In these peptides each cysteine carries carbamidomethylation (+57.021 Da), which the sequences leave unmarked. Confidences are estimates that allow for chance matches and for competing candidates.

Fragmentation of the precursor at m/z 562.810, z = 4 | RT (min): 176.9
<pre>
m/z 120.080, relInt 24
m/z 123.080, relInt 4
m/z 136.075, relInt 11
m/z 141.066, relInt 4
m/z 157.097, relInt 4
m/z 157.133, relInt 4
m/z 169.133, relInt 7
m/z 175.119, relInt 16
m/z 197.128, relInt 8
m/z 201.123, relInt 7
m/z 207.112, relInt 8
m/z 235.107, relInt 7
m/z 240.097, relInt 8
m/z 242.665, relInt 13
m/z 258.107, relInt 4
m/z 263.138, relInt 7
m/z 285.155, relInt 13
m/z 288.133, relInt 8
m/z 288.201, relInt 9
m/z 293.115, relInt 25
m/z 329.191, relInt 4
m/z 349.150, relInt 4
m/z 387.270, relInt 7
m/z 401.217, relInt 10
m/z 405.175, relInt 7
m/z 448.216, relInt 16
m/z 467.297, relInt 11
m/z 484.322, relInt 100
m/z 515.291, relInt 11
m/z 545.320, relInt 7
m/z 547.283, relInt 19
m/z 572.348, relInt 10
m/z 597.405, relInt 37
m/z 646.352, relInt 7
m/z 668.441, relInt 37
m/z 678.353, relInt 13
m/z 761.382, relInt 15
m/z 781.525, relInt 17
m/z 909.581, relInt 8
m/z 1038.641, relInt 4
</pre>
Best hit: VGQYVVDLTSFEQLALPVLR as its M+1 isotope - strong, 85% or something else - very weak, 15%
Calculated mass: 2246.2311 Da | Explained intensity: 79% | Bond coverage: 14 of 19 | Source protein: Cancer-related nucleoside-triphosphatase (NTPCR, Q9BSD7) | Protein positions: 78-97 | Taxon: Homo sapiens | Observed mass: 2247.211 Da (M+1 peak) | Stretches of unproven order: V1-G2, L8-E12
Ion assignments: 120.080: immonium F; 136.075: immonium Y; 157.097: b2; 169.133: internal-PV-CO; 175.119: y1; 197.128: internal-PV; 207.112: internal-SF-CO; 235.107: internal-SF; 240.097: internal-EQ-H2O; 242.665: y4++; 258.107: internal-EQ; 263.138: internal-YV; 285.155: b3; 288.201: y2; 349.150: internal-GQY; 387.270: y3; 405.175: internal-FEQ; 448.216: b4; 467.297: y4-NH3; 484.322: y4; 547.283: b5; 597.405: y5; 646.352: b6; 668.441: y6; 761.382: b7; 781.525: y7; 909.581: y8

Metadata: The sample was obtained from Homo sapiens. Sample details: run type: fraction series; strain: HEK293; material: cells; dose: 1 mg peptide; fraction: 02. Proteolysis: trypsin. Acquired with HCD fragmentation.